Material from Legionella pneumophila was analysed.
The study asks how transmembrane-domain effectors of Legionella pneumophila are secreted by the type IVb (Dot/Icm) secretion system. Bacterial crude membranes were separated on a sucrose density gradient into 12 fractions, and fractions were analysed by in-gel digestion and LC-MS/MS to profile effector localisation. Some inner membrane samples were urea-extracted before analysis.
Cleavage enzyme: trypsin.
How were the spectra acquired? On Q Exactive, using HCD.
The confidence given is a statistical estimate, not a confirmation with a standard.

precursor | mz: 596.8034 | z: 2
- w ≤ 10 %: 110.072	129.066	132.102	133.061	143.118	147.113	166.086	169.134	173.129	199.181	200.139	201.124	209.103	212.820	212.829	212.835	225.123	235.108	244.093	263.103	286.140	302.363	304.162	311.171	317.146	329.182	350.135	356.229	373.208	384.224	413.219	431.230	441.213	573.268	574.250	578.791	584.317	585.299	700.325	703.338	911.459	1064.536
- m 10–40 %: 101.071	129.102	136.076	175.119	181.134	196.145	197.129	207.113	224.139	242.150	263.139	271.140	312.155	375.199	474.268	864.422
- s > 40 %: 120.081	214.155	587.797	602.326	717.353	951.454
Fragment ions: y1 175.12; y2 304.16; y3 375.20; y4 474.27; y5 602.33; y6 717.35; y7 864.42; y8 951.45; y9 1064.54; b2 242.15; b3 329.18; y5-18 584.32; y5-17 585.30; y6-17 700.33; b2-18 224.14; b2-17 225.12; b3-18 311.17; b3-17 312.16; b5-18 573.27; b5-17 574.25; a1 101.07; a2 214.16; prec-18^2 587.80; int. LS-28 173.13; int. LS 201.12; int. SF-28 207.11; int. SF 235.11; int. DQ 244.09; int. FD 263.10; int. SFD 350.14; F immonium 120.08
Putative peptide: QLSFDQVAER
Reliability: firm
Lower-ranked matches: none close
Modifications: none | Theoretical neutral mass: 1191.5884 Da | Precursor error: +3.2 ppm | Precursor neutral mass: 1191.592 Da